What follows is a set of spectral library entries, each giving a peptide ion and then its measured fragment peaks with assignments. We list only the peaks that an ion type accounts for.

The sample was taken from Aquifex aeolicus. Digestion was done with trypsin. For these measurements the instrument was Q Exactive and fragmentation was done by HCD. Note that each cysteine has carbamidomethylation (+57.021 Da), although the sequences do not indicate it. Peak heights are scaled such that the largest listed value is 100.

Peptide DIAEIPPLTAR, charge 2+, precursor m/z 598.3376
173.092 (1.9) internal-TA
175.119 (3.4) y1
197.129 (2.1) internal-LT-H2O
201.087 (17.7) internal-AE
201.123 (34.2) a2
211.107 (1.2) b2-H2O
215.139 (3.9) internal-LT
229.118 (24.3) b2
243.134 (3.5) internal-EI
282.146 (1.4) b3-H2O
300.155 (20.7) b3
314.171 (4.4) internal-IAE
327.701 (12.6) y6²⁺
401.206 (3.7) a4
429.198 (25.7) b4
514.289 (1.8) a5
542.284 (1.4) b5
557.341 (6.4) y5
636.383 (2.1) y6-H2O
637.367 (5.2) y6-NH3
654.393 (100.0) y6
767.477 (17.8) y7
896.519 (12.9) y8
967.559 (20.6) y9
Match probability: 99%

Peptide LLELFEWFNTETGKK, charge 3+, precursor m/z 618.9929
159.092 (67.8) immonium W
186.123 (9.0) internal-GK
199.180 (100.0) a2
215.139 (48.7) internal-LE-CO
227.175 (39.6) b2
233.164 (21.2) internal-LF-CO
243.133 (51.4) internal-LE
261.160 (14.4) internal-LF
277.119 (30.2) internal-FE
332.227 (8.6) y3
356.218 (21.8) b3
390.201 (22.3) internal-ELF
433.276 (21.2) y4
519.242 (9.4) internal-ELFE
562.320 (10.7) y5
663.366 (18.9) y6
693.833 (22.1) y11²⁺
750.378 (10.2) y12²⁺
760.391 (12.0) y7-NH3
777.410 (49.8) y7
814.904 (10.3) y13²⁺
815.403 (11.5) y13²⁺ M+1
871.443 (8.7) y14²⁺
924.475 (58.0) y8
1110.555 (49.6) y9
1239.595 (33.4) y10
1386.663 (17.6) y11
Match probability: 99%

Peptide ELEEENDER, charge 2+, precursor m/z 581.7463
175.119 (25.3) y1
215.139 (89.4) a2
225.123 (27.3) b2-H2O
241.081 (31.6) internal-EE-H2O
243.133 (25.1) b2
259.092 (17.6) internal-EE
304.161 (56.6) y2
322.638 (5.5) y5-H2O²⁺
354.166 (15.3) b3-H2O
419.188 (13.2) y3
533.231 (49.5) y4
644.262 (8.7) y5-H2O
662.273 (67.4) y5
773.309 (13.4) y6-H2O
791.316 (72.9) y6
902.345 (26.1) y7-H2O
920.357 (100.0) y7
Match probability: 99%

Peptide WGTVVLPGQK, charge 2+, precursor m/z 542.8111
159.077 (3.0) internal-GT
159.092 (52.1) immonium W
173.128 (6.2) internal-TV-CO
183.113 (3.6) internal-TV-H2O
201.123 (6.7) internal-TV
244.109 (13.1) b2
258.145 (4.9) y2-NH3
275.171 (2.5) y2
283.140 (10.2) internal-PGQ
300.191 (2.7) internal-TVV
327.144 (7.7) b3-H2O
332.193 (5.4) y3
345.155 (13.4) b3
357.213 (3.0) internal-GTVV
411.236 (3.7) y4-H2O
412.216 (2.8) y4-NH3
426.215 (4.0) b4-H2O
429.245 (100.0) y4
440.766 (3.3) y9-H2O²⁺
533.809 (3.3) parent-H2O²⁺
534.298 (8.1) parent-NH3²⁺
641.397 (38.3) y6
740.468 (21.3) y7
841.519 (15.3) y8
880.527 (5.6) y9-H2O
898.536 (29.6) y9
Match probability: 99%

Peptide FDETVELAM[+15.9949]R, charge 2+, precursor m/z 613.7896
175.119 (85.8) y1
235.108 (55.9) a2
263.103 (99.9) b2
329.192 (35.1) y3-CH4SO
392.144 (28.7) b3
393.190 (33.9) y3
475.184 (33.5) b4-H2O
506.271 (58.5) y4
635.317 (100.0) y5
734.387 (56.1) y6
771.437 (57.7) y7-CH4SO
835.432 (52.2) y7
900.480 (35.3) y8-CH4SO
964.478 (43.7) y8
Match probability: 99%

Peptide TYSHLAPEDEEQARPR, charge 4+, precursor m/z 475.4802
175.119 (6.0) y1
185.128 (2.5) internal-LA
197.104 (5.3) internal-SH-CO
199.108 (5.5) internal-PE-CO
225.098 (24.9) internal-SH
227.103 (5.5) internal-PE
237.123 (38.2) a2
251.150 (4.4) internal-HL
265.118 (4.1) b2
272.172 (7.8) y2
301.650 (3.9) b5²⁺
328.163 (3.4) b6-H2O²⁺
338.182 (13.4) internal-SHL
342.129 (3.0) internal-PED
370.150 (2.9) internal-YSH-H2O
378.709 (7.6) y6²⁺
388.162 (5.9) internal-YSH
409.220 (6.1) internal-SHLA
409.530 (28.5) y10³⁺
411.246 (2.6) y3-NH3
434.223 (2.9) y7-H2O²⁺
443.232 (26.7) y7²⁺
461.215 (6.0) a4
471.201 (7.8) b4-H2O
482.281 (4.9) y4-NH3
489.210 (15.1) b4
500.744 (40.5) y8²⁺
516.590 (12.0) y13³⁺
545.602 (9.9) y14³⁺
556.259 (13.5) y9-H2O²⁺
565.265 (31.9) y9²⁺
574.299 (3.8) a5
584.281 (4.4) b5-H2O
599.954 (4.9) y15³⁺
602.294 (9.6) b5
604.785 (3.3) y10-H2O²⁺
605.281 (7.9) y10-NH3²⁺
610.345 (3.0) y5-NH3
613.792 (100.0) y10²⁺
640.799 (2.5) y11-NH3²⁺
649.310 (39.4) y11²⁺
655.320 (5.3) b6-H2O
673.331 (9.9) b6
705.853 (34.8) y12²⁺
774.384 (2.6) y13²⁺
983.464 (3.4) y8-NH3
Match probability: 99%